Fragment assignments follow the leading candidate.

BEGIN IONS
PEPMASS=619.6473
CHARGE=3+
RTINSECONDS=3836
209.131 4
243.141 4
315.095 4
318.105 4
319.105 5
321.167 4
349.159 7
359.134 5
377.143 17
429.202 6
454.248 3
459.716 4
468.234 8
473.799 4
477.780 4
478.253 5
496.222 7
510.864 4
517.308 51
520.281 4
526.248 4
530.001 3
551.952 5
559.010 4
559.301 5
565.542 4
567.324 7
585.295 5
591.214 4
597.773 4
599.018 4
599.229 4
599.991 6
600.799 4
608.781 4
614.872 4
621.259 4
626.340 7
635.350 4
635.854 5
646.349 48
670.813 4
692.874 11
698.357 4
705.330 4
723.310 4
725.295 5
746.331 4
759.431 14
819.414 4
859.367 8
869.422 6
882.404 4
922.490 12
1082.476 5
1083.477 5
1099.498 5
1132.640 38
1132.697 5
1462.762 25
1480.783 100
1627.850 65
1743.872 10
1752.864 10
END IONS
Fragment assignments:
  517.308 y5
  646.349 y6
  759.431 y7
  922.490 y8
  1132.640 y10
  635.350 y11++
  1480.783 y13
  1627.850 y14
  377.143 b3
  725.295 b6
  670.813 b11++
  626.340 y11-H2O++
  1462.762 y13-H2O
  359.134 b3-H2O
  597.773 b10-NH3++
  349.159 internal PNH
  635.854 y11++ M+1
Peptide matches:
  NDFPNHPLYLEGALTR 99%
Elemental formula: C84H125N23O25
Monoisotopic mass: 1855.9217 Da
Precursor mass error: -0.9 ppm
Matched intensity: 64%
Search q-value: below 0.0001
Source protein: hyaluronoglucosaminidase (CEMIP, A0A3Q1NM28)
Position in protein: 1091-1106
Precursor neutral mass: 1855.920 Da
Order not fixed by the main ion series: N1-D2, P4-N5, P7-L8, G12-R16

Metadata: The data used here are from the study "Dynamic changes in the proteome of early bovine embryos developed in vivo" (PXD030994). Organism of origin: Bos taurus. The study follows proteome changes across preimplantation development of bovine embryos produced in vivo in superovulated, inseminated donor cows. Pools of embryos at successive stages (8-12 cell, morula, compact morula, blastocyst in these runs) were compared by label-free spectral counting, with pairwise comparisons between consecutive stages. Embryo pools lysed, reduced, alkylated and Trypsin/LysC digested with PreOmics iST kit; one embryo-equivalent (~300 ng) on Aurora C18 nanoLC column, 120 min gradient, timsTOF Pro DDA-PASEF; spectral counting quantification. Peptides were produced with trypsin as the protease. Run on timsTOF Pro.